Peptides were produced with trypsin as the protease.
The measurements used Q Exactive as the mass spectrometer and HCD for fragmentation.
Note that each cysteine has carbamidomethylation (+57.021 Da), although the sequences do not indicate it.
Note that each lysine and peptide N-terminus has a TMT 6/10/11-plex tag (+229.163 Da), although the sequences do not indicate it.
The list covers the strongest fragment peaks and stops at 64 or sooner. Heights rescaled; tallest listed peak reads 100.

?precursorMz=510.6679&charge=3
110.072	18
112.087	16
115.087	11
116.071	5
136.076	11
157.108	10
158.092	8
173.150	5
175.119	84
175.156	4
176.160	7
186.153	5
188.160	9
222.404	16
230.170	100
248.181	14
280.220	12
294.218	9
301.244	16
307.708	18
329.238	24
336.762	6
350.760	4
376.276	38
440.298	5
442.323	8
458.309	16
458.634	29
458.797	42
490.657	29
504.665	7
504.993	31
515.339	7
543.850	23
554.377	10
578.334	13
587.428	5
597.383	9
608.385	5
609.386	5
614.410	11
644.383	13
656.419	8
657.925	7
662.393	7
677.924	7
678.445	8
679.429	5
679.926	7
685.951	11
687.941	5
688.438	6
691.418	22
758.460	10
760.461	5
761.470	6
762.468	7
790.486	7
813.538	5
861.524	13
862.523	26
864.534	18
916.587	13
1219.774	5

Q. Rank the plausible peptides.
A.
* KLTDIGIRR | 99%

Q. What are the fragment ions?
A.
175.119,y1
614.410,y5
307.708,y5 2+
587.428,b1
294.218,b1 2+
350.760,b2 2+
916.587,b4
458.797,b4 2+
515.339,b5 2+
543.850,b6 2+
678.445,b8 2+
157.108,y1-H2O
158.092,y1-NH3
597.383,y5-NH3
504.665,precursor-H2O 3+
504.993,precursor-NH3 3+
440.298,internal IGIR
112.087,immonium R-NH3
230.170,tag ion

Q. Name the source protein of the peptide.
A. Long-chain specific acyl-CoA dehydrogenase, mitochondrial (Acadl, A0A0R4J083), residues 43 to 51.

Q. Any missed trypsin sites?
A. The missed-cleavage count is 2, with no cut after K1 and R8.